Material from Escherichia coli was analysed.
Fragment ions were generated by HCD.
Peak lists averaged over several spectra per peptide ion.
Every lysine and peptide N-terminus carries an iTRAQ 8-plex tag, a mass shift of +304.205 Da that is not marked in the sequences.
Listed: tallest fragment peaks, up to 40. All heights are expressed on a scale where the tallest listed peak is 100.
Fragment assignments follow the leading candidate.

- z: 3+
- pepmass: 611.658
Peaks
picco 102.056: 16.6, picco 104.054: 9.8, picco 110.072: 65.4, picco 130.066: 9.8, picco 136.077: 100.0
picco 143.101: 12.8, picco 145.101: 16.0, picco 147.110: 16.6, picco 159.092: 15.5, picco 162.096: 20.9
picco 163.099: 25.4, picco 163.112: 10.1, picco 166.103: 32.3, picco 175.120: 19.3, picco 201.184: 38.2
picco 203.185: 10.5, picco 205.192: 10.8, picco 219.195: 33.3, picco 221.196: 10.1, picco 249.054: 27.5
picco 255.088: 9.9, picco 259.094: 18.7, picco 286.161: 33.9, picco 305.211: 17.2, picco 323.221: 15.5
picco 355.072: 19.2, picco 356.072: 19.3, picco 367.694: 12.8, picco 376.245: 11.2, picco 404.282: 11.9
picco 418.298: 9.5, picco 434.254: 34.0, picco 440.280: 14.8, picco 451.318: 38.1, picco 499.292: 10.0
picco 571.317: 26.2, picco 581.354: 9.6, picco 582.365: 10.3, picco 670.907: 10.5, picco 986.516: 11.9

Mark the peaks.
immonium E: 102.056
immonium H: 110.072
immonium Y: 136.077
y1: 175.120
b2++: 286.161
tag ion: 305.211
b3++: 367.694
b1: 434.254
b2: 571.317
y5: 581.354
y8: 986.516

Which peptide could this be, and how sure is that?
EHYIEEFVGHLR
Confidence: 0.99

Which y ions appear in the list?
y1, y5 and y8.

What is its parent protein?
GTP pyrophosphokinase (relA, P0AG20), residues 226 to 237.